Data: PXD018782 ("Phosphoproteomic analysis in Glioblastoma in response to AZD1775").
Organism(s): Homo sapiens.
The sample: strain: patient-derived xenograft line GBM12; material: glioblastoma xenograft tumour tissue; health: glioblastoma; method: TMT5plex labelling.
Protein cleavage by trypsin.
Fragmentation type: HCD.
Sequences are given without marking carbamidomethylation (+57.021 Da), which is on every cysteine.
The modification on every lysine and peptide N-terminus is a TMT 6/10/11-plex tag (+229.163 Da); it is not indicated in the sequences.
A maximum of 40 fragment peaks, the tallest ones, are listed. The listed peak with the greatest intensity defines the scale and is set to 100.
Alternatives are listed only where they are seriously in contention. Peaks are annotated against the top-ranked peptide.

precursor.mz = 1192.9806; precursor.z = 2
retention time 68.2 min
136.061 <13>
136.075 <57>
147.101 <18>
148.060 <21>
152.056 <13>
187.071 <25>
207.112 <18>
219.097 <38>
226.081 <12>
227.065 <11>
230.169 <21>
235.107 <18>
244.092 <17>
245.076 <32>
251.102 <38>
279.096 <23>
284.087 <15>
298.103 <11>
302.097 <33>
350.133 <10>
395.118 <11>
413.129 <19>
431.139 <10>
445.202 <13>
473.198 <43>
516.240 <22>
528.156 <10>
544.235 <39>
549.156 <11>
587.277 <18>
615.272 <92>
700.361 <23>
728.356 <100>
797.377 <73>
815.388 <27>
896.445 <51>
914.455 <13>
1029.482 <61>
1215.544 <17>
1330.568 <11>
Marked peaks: {"148.060": "y1 +E", "219.097": "y2 +A", "473.198": "b1 +Y(ph)", "544.235": "b2 +A", "615.272": "b3 +A", "728.356": "b4 +L", "815.388": "b5 +S", "914.455": "b6 +V", "1029.482": "b7 +D", "1215.544": "b9 +GE", "1330.568": "b10 +D", "797.377": "b5-H2O", "896.445": "b6-H2O", "445.202": "a1", "516.240": "a2", "587.277": "a3", "700.361": "a4", "187.071": "internal-GE", "207.112": "internal-YA-CO", "226.081": "internal-EN-H2O", "227.065": "internal-ED-H2O", "235.107": "internal-YA", "244.092": "internal-EN", "245.076": "internal-ED", "251.102": "internal-DY-CO", "279.096": "internal-DY", "284.087": "internal-DGE-H2O", "302.097": "internal-DGE", "350.133": "internal-DYA", "431.139": "internal-GEDE", "136.075": "Y immonium", "230.169": "cleaved tag"}
ID: Y(ph)AALSVDGEDENEGEDYAE
Estimated probability: 0.99
Modified residues: phosphorylation on Y1 | From protein: Eukaryotic translation initiation factor 4B (EIF4B, P23588) | Residues the ladder does not order: G8-E9, E11-Y17